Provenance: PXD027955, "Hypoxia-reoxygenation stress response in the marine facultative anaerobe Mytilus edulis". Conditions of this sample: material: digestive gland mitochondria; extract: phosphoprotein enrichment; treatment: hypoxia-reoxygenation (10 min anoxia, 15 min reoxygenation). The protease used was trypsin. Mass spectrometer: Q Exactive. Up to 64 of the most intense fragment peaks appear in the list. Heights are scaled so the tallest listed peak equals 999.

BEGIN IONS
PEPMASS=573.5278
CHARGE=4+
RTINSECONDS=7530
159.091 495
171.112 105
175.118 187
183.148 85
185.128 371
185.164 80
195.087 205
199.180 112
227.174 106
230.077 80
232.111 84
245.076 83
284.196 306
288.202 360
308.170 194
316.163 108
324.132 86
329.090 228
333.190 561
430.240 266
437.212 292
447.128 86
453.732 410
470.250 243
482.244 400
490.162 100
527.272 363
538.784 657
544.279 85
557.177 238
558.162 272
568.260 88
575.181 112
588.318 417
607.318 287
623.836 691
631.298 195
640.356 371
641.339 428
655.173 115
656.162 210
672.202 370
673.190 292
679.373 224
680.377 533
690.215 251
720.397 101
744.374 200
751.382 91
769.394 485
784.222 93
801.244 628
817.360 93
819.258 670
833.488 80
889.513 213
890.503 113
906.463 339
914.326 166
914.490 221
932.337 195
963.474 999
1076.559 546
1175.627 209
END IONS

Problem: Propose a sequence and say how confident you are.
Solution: QGC[+57.0215]NDDEILAVLGHELGHWK
Confidence in the match: 0.99
Close rivals: none

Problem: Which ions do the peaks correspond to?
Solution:
* 333.190 = y2 +WK
* 470.250 = y3 +H
* 527.272 = y4 +G
* 640.356 = y5 +L
* 769.394 = y6 +E
* 906.463 = y7 +H
* 453.732 = y7++
* 963.474 = y8 +G
* 482.244 = y8++
* 1076.559 = y9 +L
* 538.784 = y9++
* 1175.627 = y10 +V
* 588.318 = y10++
* 623.836 = y11++ +A
* 680.377 = y12++ +L
* 575.181 = b5
* 690.215 = b6 +D
* 819.258 = b7 +E
* 932.337 = b8 +I
* 316.163 = y2-NH3
* 751.382 = y6-H2O
* 329.090 = b3-NH3
* 557.177 = b5-H2O
* 558.162 = b5-NH3
* 672.202 = b6-H2O
* 673.190 = b6-NH3
* 801.244 = b7-H2O
* 914.326 = b8-H2O
* 817.360 = b15-H2O++
* 171.112 = int(AV)
* 185.128 = int(LA)
* 195.087 = int(GH)
* 199.180 = int(IL-CO)
* 227.174 = int(IL)
* 230.077 = int(ND)
* 245.076 = int(DE)
* 284.196 = int(LAV)
* 308.170 = int(LGH)
* 324.132 = int(GHE)
* 437.212 = int(LGHE)
* 447.128 = int(GC[+57.0215]ND)
* 159.091 = imm. W

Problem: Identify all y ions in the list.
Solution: y2, y3, y4, y5, y6, y7, y8, y9, y10, y11 and y12.

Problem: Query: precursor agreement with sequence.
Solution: Referenced to the computed m/z of 573.5273, the error is +0.9 ppm.

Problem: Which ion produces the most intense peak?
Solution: m/z 963.474 corresponds to y8, i.e. the last 8 residues (GHELGHWK), charge 1+.